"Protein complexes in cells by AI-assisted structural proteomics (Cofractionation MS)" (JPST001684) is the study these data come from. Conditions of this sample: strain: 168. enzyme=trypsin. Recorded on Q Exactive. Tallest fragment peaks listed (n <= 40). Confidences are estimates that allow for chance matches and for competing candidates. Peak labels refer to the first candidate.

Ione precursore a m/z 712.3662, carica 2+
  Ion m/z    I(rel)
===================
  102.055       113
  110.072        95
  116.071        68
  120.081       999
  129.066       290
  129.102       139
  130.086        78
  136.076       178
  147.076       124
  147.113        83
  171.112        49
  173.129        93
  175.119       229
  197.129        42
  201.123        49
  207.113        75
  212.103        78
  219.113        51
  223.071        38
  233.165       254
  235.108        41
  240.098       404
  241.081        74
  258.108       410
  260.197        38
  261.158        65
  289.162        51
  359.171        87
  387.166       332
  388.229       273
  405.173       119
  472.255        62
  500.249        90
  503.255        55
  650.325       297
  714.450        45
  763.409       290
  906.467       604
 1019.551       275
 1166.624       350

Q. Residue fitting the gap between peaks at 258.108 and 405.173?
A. The peaks are 147.065 apart, matching phenylalanine (F) with residue mass 147.068.

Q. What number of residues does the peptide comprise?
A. Residues: 11.

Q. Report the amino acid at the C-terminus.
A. Residue: arginine (R).

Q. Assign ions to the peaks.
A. 102.055 (a1) | 120.081 (imm(F)) | 175.119 (y1) | 233.165 (int(FI-CO)) | 240.098 (b2-H2O) | 241.081 (b2-NH3) | 258.108 (b2) | 261.158 (int(FI)) | 289.162 (y2) | 387.166 (b3-H2O) | 388.229 (y3) | 405.173 (b3) | 500.249 (b4-H2O) | 503.255 (y4) | 650.325 (y5) | 763.409 (y6) | 906.467 (y7) | 1019.551 (y8) | 1166.624 (y9)

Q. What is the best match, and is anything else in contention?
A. EQFIE[Methyl]IFDVNR
Probability: 90%
Competing matches: none close